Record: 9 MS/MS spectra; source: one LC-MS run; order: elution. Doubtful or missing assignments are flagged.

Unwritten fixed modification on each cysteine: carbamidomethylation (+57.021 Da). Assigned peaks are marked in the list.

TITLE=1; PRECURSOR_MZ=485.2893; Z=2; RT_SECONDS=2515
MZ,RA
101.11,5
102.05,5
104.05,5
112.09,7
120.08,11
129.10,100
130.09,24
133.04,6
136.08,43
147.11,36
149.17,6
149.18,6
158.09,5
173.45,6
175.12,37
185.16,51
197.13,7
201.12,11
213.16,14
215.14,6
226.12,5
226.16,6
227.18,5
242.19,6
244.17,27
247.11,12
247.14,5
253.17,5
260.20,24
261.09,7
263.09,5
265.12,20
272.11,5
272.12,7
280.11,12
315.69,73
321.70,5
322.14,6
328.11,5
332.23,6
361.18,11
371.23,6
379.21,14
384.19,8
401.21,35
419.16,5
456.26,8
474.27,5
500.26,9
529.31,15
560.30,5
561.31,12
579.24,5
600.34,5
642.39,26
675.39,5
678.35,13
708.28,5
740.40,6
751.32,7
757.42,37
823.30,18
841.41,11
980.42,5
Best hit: no peptide assigned

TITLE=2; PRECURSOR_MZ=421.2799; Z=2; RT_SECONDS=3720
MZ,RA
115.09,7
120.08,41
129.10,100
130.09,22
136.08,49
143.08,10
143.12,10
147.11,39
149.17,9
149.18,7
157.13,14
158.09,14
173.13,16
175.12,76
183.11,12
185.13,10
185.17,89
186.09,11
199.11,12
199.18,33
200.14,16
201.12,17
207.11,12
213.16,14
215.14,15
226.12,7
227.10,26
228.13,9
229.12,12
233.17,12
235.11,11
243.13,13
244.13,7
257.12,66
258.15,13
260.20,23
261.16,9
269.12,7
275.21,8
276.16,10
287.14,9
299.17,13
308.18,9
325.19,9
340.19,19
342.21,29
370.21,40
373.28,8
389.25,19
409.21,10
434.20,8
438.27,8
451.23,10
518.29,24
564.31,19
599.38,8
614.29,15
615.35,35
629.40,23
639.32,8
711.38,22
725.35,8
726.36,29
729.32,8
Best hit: none found

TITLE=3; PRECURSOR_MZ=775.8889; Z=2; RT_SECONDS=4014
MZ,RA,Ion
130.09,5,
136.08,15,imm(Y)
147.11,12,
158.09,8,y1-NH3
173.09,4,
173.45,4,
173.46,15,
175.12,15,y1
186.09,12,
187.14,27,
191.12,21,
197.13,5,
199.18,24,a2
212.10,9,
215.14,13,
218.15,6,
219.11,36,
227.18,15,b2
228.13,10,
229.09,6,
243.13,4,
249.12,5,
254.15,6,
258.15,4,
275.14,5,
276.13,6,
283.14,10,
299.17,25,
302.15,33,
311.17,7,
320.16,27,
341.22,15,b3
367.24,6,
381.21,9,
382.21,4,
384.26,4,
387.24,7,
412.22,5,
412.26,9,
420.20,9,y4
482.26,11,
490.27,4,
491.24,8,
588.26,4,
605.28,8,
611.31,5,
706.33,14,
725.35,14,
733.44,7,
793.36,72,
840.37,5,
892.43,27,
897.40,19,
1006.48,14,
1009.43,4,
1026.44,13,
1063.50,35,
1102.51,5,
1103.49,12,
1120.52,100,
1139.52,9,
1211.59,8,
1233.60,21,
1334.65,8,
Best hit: ILNSYPNELSGGMR
Confidence: possible, 40%

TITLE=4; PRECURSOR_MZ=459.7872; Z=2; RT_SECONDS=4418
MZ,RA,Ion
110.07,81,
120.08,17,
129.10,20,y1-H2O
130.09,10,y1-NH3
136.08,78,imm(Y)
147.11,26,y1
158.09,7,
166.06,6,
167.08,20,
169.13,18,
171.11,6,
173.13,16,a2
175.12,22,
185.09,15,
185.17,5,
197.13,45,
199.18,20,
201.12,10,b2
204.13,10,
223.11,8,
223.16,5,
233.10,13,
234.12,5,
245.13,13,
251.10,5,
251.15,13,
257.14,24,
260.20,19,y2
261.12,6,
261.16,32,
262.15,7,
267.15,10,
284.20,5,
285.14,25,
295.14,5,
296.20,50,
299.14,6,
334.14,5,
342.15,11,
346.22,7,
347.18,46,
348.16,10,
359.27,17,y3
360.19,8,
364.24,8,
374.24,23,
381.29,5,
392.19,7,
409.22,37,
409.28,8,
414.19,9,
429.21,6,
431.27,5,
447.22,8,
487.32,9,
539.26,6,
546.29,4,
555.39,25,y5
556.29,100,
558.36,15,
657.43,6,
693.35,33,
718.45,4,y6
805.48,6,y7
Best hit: ISYPVVIK
Confidence: probable, 90%
Mass error: +1.4 ppm
Source protein: Phosphoribosylamine--glycine ligase (purD, Q8REV7)
Organism: Fusobacterium nucleatum
Likely interfering peptide: EMVALLGGK/2 at m/z 459.26, with y2 204.13, y3 261.16, y4 374.24, y5 487.32, y6 558.36, y7 657.43

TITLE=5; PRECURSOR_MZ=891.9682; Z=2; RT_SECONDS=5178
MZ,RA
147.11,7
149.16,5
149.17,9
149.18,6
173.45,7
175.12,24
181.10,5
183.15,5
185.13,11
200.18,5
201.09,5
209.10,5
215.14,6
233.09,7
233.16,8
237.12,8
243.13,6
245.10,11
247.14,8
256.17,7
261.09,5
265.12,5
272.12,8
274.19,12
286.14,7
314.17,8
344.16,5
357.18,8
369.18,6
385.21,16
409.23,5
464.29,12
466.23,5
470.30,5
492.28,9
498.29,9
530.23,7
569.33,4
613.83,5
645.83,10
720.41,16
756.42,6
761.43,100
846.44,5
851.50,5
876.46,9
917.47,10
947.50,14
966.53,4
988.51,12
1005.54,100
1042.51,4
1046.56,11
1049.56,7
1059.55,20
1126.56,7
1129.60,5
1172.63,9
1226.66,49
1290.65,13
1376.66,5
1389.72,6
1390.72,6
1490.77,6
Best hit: none found
Some peaks fit a peptide that may have been co-isolated: KVTYPM[Oxidation]VADPTGFLAR/2 at m/z 891.47, with y1 175.12, b4 492.28, y7 761.43, y8 876.46, y9 947.50, y10 1046.56, y12 1290.65

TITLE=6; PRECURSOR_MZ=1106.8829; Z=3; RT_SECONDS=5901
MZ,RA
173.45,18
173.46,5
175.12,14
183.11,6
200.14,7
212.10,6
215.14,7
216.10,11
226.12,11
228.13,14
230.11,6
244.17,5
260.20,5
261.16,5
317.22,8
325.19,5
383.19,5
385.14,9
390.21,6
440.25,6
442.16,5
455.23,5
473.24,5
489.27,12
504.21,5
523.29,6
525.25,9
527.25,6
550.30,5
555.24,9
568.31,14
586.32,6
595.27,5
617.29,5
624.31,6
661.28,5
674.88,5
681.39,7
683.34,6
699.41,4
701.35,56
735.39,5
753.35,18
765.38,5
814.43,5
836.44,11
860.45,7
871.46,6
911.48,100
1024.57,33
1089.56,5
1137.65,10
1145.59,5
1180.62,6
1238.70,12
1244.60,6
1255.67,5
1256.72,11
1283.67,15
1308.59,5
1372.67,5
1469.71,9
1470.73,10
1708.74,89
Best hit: no reliable match

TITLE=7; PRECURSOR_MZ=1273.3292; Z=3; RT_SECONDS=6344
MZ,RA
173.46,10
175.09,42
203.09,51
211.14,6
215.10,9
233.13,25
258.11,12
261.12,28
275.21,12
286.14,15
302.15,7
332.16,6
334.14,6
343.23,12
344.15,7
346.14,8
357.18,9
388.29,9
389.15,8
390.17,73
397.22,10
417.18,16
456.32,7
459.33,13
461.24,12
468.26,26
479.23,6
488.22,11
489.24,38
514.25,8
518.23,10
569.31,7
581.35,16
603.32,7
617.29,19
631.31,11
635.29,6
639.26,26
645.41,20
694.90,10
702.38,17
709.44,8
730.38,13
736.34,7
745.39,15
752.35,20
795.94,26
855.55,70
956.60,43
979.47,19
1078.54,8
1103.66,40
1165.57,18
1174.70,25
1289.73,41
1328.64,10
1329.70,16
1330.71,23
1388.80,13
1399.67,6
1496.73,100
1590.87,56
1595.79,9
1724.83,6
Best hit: no reliable match

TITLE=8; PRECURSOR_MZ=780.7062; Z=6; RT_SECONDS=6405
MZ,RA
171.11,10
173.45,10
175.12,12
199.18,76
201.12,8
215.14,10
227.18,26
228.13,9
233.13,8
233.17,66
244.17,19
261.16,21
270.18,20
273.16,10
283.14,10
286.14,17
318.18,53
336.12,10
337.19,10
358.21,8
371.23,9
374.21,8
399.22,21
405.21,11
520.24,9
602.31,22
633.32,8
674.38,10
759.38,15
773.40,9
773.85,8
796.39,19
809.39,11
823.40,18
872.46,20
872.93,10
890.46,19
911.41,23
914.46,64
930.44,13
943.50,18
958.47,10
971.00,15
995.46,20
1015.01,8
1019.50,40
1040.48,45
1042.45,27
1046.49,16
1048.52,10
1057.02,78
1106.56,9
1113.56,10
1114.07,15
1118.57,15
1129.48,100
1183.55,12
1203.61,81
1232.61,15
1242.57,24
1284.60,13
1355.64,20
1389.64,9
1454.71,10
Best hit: unknown
Some peaks fit a peptide that may have been co-isolated: GVLIATEPGVTVPYALNNLQDR/3 at m/z 780.76, with y1 175.12, b3 270.18, y6 759.38, y7 872.46, y8 943.50, y9 1106.56, y10 1203.61

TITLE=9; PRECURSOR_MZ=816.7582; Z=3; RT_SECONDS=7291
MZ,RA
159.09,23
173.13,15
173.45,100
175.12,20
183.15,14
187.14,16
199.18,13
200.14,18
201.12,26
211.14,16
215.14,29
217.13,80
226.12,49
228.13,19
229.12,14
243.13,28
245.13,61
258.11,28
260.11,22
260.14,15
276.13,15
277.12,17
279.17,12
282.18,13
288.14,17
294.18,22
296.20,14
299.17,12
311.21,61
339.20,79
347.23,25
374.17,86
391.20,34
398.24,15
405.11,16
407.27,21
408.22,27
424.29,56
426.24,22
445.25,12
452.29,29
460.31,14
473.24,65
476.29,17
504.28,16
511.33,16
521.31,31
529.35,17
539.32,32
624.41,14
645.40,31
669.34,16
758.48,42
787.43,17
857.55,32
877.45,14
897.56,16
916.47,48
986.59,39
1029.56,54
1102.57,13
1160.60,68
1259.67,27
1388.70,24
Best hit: no confident match

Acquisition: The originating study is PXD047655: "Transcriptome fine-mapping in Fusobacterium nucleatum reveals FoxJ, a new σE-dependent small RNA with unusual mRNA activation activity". This sample is of Fusobacterium nucleatum subsp. nucleatum ATCC 23726 origin. Recorded for this sample: strain: ATCC 23726; material: cells; genome: NZ_CP028109.1. Proteolysis was carried out with trypsin. Acquired on Orbitrap Fusion with HCD.